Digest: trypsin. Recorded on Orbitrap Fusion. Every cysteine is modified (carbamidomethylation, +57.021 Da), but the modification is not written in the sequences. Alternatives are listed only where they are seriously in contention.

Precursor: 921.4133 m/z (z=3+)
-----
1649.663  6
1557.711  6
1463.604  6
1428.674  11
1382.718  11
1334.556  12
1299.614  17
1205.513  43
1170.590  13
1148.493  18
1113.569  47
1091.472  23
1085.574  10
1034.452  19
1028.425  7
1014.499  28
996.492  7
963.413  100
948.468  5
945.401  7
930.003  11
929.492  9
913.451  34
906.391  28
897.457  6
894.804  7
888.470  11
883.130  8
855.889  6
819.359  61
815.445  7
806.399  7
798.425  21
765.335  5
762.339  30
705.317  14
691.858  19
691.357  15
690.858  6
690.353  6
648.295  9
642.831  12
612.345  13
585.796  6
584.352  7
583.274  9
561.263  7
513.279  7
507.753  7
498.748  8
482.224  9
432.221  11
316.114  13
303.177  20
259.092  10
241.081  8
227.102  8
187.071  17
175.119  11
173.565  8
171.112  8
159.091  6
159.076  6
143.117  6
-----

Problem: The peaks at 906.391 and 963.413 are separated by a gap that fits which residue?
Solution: The separation is 57.022, consistent with glycine (G) at residue mass 57.021.

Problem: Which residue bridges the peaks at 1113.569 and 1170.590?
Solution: Spacing 57.021 -> glycine (G), residue mass 57.021.

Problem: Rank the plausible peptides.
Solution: AVARDVWDTVGEEEGGGAGSGGGSEEGAR
Match probability: 99%

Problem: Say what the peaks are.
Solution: 963.413 is y_11, 819.359 is y_9, 1113.569 is b_10, 1205.513 is y_15, 913.451 is b_8, 762.339 is y_8, 1014.499 is b_9, 906.391 is y_10, 1091.472 is y_13, 798.425 is b_7, 303.177 is y_3, 1034.452 is y_12, 1148.493 is y_14, 187.071 is int GE, 705.317 is y_7, 1170.590 is b_11, 612.345 is b_6, 316.114 is int GEE, 1334.556 is y_16, 175.119 is y_1, 432.221 is y_4, 1428.674 is b_13, 1085.574 is a_10, 259.092 is int EE, 648.295 is y_6, 498.748 is b_9-H2O++, 171.112 is b_2, 241.081 is int EE-H2O, 996.492 is b_9-H2O, 513.279 is b_5, 584.352 is a_6, 945.401 is y_11-H2O, 561.263 is y_5, 507.753 is b_9++, 159.091 is Imm-W, 1557.711 is b_14, 159.076 is int GE-CO, 1463.604 is y_17, 1649.663 is y_19, 585.796 is b_11++, 143.117 is a_2, 855.889 is b_17-H2O++

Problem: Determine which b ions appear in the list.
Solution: b2, b5, b6, b7, b8, b9, b10, b11, b13 and b14.